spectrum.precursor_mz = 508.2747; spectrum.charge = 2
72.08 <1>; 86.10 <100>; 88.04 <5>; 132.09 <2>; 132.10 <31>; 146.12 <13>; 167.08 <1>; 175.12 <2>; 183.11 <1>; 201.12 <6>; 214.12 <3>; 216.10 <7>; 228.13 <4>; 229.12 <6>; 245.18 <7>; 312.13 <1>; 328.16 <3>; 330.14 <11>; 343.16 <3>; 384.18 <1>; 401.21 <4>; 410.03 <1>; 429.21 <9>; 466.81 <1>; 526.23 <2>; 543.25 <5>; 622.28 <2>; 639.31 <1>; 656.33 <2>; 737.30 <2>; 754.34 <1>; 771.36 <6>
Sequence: TNNVNLDIL (confident)
Molecular formula: C43H74N12O16
Calculated monoisotopic mass: 1014.5346 Da
Share of listed intensity explained: 88%
Protein match: N-terminal acetyltransferase B complex catalytic subunit NAT3 (NAT3, Q06504)
Organism: Saccharomyces cerevisiae
Precursor neutral mass: 1014.535 Da
Order taken from the database: T1-N2, L6-D7
Labelled peaks:
m/z 132.10: y1
m/z 245.18: y2
m/z 216.10: b2
m/z 330.14: b3
m/z 429.21: b4
m/z 543.25: b5
m/z 771.36: b7
m/z 312.13: b3-18
m/z 526.23: b5-17
m/z 639.31: b6-17
m/z 754.34: b7-17
m/z 401.21: a4
m/z 201.12: int. LD-28
m/z 214.12: int. NV
m/z 228.13: int. NL
m/z 229.12: int. LD
m/z 328.16: int. NNV
m/z 343.16: int. NLD
m/z 72.08: imm V
m/z 86.10: imm L/I
m/z 88.04: imm D

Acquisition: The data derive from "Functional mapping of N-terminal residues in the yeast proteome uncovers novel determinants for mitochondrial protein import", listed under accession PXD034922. Source organism: Saccharomyces cerevisiae. The digest was prepared with trypsin. The peptide ions were fragmented by HCD; the mass spectrometer was Q Exactive.